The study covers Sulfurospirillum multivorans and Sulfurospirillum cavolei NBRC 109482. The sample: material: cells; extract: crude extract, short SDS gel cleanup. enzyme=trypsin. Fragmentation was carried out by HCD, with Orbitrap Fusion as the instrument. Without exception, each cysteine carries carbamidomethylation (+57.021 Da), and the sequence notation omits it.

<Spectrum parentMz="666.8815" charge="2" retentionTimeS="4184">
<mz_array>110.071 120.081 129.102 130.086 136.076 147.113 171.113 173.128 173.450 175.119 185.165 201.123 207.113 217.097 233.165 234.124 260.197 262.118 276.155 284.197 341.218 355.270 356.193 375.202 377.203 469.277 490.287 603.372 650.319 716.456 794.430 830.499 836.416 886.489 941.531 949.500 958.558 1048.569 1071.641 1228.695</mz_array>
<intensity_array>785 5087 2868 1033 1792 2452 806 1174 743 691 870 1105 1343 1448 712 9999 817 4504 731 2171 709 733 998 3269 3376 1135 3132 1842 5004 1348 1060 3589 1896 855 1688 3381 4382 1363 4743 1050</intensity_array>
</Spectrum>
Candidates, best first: {"NFLQNLIITEK": "99%"}
Bond coverage: 9 of 10
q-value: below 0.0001
Neutral mass: 1331.748 Da
Assigned peaks: 120.081 -> imm(F) | 129.102 -> y1-H2O+ | 130.086 -> y1-NH3+ | 147.113 -> y1+ | 234.124 -> a2+ | 262.118 -> b2+ | 276.155 -> y2+ | 341.218 -> NLI internal | 356.193 -> LQN internal | 375.202 -> b3+ | 377.203 -> y3+ | 469.277 -> LQNL internal | 490.287 -> y4+ | 603.372 -> y5+ | 716.456 -> y6+ | 830.499 -> y7+ | 941.531 -> y8-NH3+ | 958.558 -> y8+ | 1071.641 -> y9+